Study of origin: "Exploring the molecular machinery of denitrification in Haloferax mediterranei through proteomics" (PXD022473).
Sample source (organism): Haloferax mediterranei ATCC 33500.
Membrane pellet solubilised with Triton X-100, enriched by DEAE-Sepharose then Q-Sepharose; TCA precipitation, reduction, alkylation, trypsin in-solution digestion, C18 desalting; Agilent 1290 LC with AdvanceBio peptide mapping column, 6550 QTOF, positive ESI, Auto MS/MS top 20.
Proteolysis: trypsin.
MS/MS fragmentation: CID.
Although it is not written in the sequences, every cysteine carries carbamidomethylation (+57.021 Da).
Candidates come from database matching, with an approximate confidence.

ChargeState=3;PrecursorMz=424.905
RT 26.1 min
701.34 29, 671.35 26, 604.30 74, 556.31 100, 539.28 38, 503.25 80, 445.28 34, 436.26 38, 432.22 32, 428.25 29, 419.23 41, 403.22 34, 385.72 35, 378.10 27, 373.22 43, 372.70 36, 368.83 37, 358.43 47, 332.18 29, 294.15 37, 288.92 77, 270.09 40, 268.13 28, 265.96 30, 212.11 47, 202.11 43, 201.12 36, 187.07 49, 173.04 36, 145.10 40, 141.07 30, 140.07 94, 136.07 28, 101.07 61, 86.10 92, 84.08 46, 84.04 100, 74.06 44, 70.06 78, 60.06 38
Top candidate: KGEIQITAEQR (probable)
Mods: none
Theoretical neutral mass: 1271.6834 Da
Explained intensity: 37%
Cleavages seen: 5 of 10
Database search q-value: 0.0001
Organism: Haloferax mediterranei
Measured neutral mass: 1271.693 Da
Residues whose order the peaks leave open: K1-I4, E9-R11
Ion assignments:
- 84.04: imm. E-18
- 84.08: imm. K-17
- 86.10: imm. L/I
- 101.07: imm. Q
- 385.72: b_7^2+
- 428.25: b_4
- 432.22: y_3
- 503.25: y_4
- 539.28: b_5-17
- 556.31: b_5
- 604.30: y_5